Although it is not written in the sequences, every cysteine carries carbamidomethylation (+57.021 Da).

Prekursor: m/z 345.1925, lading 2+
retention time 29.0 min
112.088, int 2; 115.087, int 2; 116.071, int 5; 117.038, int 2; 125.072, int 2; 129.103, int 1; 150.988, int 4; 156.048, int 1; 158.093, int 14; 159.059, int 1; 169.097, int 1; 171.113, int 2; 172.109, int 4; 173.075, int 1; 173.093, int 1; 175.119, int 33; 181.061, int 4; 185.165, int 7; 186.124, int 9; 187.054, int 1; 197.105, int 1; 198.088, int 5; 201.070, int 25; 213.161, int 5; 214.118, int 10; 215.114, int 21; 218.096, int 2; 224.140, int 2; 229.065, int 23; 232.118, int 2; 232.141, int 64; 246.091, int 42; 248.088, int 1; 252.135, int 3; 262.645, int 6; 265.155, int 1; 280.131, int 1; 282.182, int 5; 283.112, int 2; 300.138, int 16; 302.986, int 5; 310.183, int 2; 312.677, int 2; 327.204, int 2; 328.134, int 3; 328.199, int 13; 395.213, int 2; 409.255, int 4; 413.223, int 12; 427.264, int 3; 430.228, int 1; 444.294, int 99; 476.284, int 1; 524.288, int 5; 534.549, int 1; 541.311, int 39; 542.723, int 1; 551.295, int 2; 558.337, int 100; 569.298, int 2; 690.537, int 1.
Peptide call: MNVIGR
Chance of being right: 0.45
Close rivals: MNVLGR (prob. 0.45)
Peaks accounted for for the first candidate:
immonium R-NH3 112.088
y1-NH3 158.093
int(IG) 171.113
y1 175.119
int(VI-CO) 185.165
int(NV-CO) 186.124
int(VI) 213.161
int(NV) 214.118
y2-NH3 215.114
a2 218.096
b2-NH3 229.065
y2 232.141
b2 246.091
int(NVI) 327.204
b3-NH3 328.134
y3-NH3 328.199
y4-NH3 427.264
y4 444.294
y5-NH3 541.311
y5 558.337

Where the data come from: This one is from Homo sapiens. Protein cleavage by trypsin. Fragmented by HCD.